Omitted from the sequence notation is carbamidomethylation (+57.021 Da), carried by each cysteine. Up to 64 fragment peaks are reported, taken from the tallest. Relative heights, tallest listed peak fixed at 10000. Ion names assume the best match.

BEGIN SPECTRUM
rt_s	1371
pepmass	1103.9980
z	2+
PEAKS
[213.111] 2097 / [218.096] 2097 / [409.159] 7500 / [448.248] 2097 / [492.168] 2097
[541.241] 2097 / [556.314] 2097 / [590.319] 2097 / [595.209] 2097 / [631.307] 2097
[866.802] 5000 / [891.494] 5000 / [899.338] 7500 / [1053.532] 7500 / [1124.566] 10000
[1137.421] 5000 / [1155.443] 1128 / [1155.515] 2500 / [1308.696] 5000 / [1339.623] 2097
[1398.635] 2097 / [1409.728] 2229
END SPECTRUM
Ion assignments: 590.32 [y5]; 1053.53 [y9]; 1124.57 [y10 +A]; 1308.70 [y12 +LA]; 1409.73 [y13 +T]; 409.16 [b3 +NMY]; 1137.42 [b10-17]; 218.10 [a2]
Possible identities:
- NMYNCDTLAAYQATSNTIR | very likely
Modified residues: only the fixed ones | Chemical formula: C91H143N27O33S2 | Precursor error: +1.4 ppm | Share of listed intensity explained: 51% | Bonds covered: 6 of 18 | Precursor neutral mass: 2205.981 Da | Residues the ladder does not order: N1-Y3, N4-D6, L8-A9, Y11-T14, S15-R19

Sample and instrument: Experimental condition: organism: Schwanniomyces etchellsii; strain: CECT 11406; material: yeast cells. Protease: trypsin. Which instrument? TripleTOF 6600+.